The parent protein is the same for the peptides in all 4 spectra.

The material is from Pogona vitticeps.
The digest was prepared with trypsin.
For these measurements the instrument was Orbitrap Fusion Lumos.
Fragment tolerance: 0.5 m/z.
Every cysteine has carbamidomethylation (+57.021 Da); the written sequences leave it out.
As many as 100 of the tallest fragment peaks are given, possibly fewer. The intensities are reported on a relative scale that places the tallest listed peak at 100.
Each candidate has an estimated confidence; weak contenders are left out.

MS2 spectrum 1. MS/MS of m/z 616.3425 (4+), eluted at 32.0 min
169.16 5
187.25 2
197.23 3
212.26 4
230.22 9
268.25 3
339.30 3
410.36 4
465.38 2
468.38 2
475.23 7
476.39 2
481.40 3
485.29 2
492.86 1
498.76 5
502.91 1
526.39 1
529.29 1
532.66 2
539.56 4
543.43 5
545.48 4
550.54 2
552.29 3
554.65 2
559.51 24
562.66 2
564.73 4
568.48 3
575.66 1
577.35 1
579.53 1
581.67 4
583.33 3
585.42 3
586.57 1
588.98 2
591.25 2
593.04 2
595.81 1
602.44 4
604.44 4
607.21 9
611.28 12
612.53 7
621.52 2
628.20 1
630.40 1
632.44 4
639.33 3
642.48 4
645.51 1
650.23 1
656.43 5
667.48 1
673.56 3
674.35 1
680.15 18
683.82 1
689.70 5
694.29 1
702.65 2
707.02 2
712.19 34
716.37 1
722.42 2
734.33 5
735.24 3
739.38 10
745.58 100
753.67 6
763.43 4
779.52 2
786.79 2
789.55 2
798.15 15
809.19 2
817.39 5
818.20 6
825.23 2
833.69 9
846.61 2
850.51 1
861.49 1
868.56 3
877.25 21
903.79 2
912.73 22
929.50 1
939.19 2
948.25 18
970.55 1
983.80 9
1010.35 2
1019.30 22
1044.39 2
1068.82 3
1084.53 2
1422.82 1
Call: TKPVAAAASATAPAKRPASATPGQNK
Posterior probability: 0.99
Annotated peaks: y5 = 543.43, y14 2+ = 712.19, y16 2+ = 798.15, y17 2+ = 833.69, y18 2+ = 877.25, y19 2+ = 912.73, y20 2+ = 948.25, y21 2+ = 983.80, y22 2+ = 1019.30, y22 3+ = 680.15, y23 2+ = 1068.82, b2 = 230.22, b6 = 568.48, b7 = 639.33, b10 = 868.56, b20 3+ = 607.21, b9-H2O = 779.52, a7 = 611.28

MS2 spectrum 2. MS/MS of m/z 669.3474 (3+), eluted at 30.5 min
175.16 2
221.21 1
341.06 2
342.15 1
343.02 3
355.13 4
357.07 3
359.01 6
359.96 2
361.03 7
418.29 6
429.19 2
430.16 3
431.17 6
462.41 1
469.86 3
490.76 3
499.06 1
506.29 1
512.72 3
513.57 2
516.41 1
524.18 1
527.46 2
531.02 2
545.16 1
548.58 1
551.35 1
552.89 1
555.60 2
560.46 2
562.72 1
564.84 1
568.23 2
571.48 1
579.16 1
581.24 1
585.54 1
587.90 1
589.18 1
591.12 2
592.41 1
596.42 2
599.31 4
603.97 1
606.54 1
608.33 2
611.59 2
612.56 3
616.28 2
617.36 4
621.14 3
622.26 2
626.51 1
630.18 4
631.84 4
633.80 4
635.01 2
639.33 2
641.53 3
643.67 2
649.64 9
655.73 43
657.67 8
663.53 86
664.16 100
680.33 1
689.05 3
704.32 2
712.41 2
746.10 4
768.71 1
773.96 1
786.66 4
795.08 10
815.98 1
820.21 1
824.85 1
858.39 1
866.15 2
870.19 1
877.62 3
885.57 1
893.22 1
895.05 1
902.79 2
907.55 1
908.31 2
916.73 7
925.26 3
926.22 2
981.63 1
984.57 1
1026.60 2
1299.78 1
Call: AAAQEEGGRRPPRPDGSVR
Posterior probability: 0.99
Annotated peaks: y1 = 175.16, y4 = 418.29, y6 = 630.18, y9 2+ = 490.76, y13 3+ = 469.86, b13 2+ = 689.05, b15 2+ = 795.08, b18 2+ = 916.73, p-H2O 3+ = 663.53

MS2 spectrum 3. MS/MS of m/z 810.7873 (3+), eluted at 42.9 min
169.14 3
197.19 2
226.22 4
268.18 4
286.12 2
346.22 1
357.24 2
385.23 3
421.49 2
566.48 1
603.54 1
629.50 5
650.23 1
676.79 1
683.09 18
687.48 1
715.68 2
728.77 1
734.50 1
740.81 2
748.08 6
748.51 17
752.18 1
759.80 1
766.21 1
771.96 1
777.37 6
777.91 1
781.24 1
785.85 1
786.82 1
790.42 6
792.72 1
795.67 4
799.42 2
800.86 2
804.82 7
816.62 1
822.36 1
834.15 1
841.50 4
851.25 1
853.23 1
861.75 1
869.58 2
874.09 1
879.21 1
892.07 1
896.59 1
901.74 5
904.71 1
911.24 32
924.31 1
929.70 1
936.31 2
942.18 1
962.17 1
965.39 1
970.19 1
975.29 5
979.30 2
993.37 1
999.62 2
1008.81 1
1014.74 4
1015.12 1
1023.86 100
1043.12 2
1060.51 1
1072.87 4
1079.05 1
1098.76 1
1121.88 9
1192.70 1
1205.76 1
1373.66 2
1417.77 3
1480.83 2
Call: TSPVPKPSRPPTSVSAPDLKNVR
Posterior probability: 0.99
Annotated peaks: y5 = 629.50, y7 = 841.50, y9 = 999.62, y14 = 1480.83, y17 2+ = 911.24, y18 2+ = 975.29, y19 2+ = 1023.86, y19 3+ = 683.09, y21 2+ = 1121.88, y21 3+ = 748.51, b4 = 385.23, b16 2+ = 795.67, b18 2+ = 901.74, y19-H2O 2+ = 1014.74, b3-H2O = 268.18, a4 = 357.24, p-H2O 3+ = 804.82

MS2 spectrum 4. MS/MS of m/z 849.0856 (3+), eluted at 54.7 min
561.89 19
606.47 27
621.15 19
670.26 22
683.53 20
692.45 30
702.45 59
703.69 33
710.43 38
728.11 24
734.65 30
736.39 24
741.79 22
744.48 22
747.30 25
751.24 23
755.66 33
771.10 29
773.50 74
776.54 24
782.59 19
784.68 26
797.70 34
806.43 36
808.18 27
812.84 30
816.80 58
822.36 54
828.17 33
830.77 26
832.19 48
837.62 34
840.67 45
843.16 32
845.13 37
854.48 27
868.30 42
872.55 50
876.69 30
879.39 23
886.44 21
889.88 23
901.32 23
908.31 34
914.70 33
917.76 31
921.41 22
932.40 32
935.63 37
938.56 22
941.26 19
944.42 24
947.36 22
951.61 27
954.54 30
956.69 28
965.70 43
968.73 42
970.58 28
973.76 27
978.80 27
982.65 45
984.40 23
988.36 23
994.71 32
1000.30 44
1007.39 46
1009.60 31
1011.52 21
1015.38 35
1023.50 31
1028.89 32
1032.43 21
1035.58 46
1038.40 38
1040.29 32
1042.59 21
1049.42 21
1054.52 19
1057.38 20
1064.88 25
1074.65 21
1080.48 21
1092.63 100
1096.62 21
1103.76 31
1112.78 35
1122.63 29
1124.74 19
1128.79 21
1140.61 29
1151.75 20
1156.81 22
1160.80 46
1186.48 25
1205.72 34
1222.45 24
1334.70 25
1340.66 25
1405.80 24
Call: SHNQGGEPFSVAELGYVAGTSPRGK
Posterior probability: 0.99
Annotated peaks: y7 = 702.45, y8 = 773.50, y9 = 872.55, y10 = 1035.58, y11 = 1092.63, y12 = 1205.72, y13 = 1334.70, y14 = 1405.80, y20 2+ = 1011.52, y21 2+ = 1040.29, b7 = 710.43, b9 = 954.54, b11 = 1140.61, b12 2+ = 606.47, b13 = 1340.66, b16 2+ = 837.62, y11-H2O = 1074.65, b10-H2O = 1023.50, p-H2O 3+ = 843.16

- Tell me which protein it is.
  Microtubule-associated protein (LOC110082539, A0ABM5GME4).